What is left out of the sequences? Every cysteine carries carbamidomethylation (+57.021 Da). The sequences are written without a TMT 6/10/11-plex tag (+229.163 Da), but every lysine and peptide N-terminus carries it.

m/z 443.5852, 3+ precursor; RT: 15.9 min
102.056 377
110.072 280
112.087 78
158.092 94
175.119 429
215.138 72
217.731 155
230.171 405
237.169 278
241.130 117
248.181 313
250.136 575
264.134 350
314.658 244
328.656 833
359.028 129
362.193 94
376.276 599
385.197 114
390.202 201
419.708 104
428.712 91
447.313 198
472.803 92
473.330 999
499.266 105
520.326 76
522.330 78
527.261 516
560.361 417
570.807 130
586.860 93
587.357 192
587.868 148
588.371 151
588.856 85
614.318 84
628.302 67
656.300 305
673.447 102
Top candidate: CHELSPK
Confidence: firm, 99%
Modified residues: only the fixed ones | Molecular formula: C52[13C]8H99N13[15N]2O16S | Calculated monoisotopic mass: 1327.7324 Da | Matched intensity: 62% | Neutral mass: 1327.734 Da | Order taken from the database: none
Marked peaks:
473.330  y2
328.656  b3++
376.276  y1
527.261  b2
560.361  y3
230.171  intact tag
102.056  immonium E
264.134  b2++
656.300  b3
110.072  immonium H
237.169  y2++
390.202  b1
385.197  b4++
499.266  a2
419.708  b5-H2O++
673.447  y4
428.712  b5++

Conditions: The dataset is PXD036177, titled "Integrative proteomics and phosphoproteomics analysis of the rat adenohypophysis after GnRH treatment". The material is from Rattus norvegicus. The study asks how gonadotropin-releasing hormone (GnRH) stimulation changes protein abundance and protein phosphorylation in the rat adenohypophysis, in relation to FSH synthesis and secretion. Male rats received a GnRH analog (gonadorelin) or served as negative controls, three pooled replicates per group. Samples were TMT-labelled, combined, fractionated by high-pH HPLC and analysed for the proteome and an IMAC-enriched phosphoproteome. Recorded for this sample: material: adenohypophysis; multiplexed conditions: negative control and GnRH (gonadorelin) treated. Digestion: trypsin. Fragment spectra were generated by HCD and measured on Q Exactive HF.